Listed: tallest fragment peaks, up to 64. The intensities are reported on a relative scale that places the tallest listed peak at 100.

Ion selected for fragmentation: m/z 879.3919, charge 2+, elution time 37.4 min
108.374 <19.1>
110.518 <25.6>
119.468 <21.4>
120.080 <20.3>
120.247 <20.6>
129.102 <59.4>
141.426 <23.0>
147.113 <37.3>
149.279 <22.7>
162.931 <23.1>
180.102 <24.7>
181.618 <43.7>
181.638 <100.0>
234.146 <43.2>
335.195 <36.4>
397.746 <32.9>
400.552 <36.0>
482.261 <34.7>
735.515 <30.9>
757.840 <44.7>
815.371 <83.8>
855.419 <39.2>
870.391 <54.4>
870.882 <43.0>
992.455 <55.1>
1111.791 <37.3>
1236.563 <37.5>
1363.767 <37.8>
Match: KDFMEDHNTGTFTSK (0.99)
Modifications: none | Calculated mass: 1756.7726 Da | Cleavage: one end was not made by the enzyme | Order not fixed by the main ion series: K1-D2, F3-M4, E5-H7, N8-T11
Explained peaks:
108.374 <19.1> <?>
110.518 <25.6> <?>
119.468 <21.4> <?>
120.080 <20.3> <F immonium>
120.247 <20.6> <?>
129.102 <59.4> <y1-H2O>
141.426 <23.0> <?>
147.113 <37.3> <y1>
149.279 <22.7> <?>
162.931 <23.1> <?>
180.102 <24.7> <?>
181.618 <43.7> <?>
181.638 <100.0> <?>
234.146 <43.2> <y2>
335.195 <36.4> <y3>
397.746 <32.9> <?>
400.552 <36.0> <?>
482.261 <34.7> <y4>
735.515 <30.9> <?>
757.840 <44.7> <y13++>
815.371 <83.8> <?>
855.419 <39.2> <y8>
870.391 <54.4> <precursor-H2O++>
870.882 <43.0> <precursor-NH3++>
992.455 <55.1> <?>
1111.791 <37.3> <?>
1236.563 <37.5> <y11>
1363.767 <37.8> <?>

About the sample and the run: Source species: Arabidopsis thaliana. Sample details: genotype: DCS1 overexpression (YFP tag); treatment: immunoprecipitation bait DCS1 (YFP tag). The proteins were cleaved with trypsin. The mass spectrometer used was Orbitrap Fusion, with HCD as the fragmentation method.